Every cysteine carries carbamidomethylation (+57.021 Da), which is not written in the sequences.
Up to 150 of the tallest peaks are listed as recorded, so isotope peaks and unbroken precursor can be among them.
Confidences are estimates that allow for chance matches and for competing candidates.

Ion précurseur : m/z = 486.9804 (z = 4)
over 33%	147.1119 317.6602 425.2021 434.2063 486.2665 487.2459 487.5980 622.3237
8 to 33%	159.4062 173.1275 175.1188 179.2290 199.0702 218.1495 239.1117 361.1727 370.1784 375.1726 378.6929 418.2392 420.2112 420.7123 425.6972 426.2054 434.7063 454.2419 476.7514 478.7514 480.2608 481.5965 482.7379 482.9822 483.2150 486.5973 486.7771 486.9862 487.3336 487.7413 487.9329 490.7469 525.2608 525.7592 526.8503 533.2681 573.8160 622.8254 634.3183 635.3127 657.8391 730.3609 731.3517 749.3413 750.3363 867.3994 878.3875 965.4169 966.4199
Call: HTGRSAEQISEDTDRDK - 99%
PTMs: none
Monoisotopic mass: 1943.8933 Da
Error: -0.4 ppm
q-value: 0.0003
Residues the ladder does not order: H1-T2, G3-E7, R15-D16
Peak labels: y_1 at 147.11; b_2 at 239.11; y_5^2 at 317.66; b_7-H2O^2 at 361.17; b_7^2 at 370.18; y_6^2 at 375.17; y_3 at 418.24; b_8-H2O^2 at 425.20; b_8-NH3^2 at 425.70; b_8^2 at 434.21; b_8^2+i at 434.71; y_8^2 at 483.22; b_9^2 at 490.75; b_10-H2O^2 at 525.26; b_10-NH3^2 at 525.76; y_4 at 533.27; y_5 at 634.32; y_6 at 749.34; b_8 at 867.40; y_7 at 878.39; y_8 at 965.42; y_8+i at 966.42

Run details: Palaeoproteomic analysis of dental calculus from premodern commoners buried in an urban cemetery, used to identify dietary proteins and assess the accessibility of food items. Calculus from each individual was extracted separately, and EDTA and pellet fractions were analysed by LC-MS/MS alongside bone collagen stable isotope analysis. Sample conditions: organism: Homo sapiens; material: dental calculus (archaeological). The peptides result from digestion with trypsin. The instrument was Q Exactive Plus, and the fragmentation method was HCD.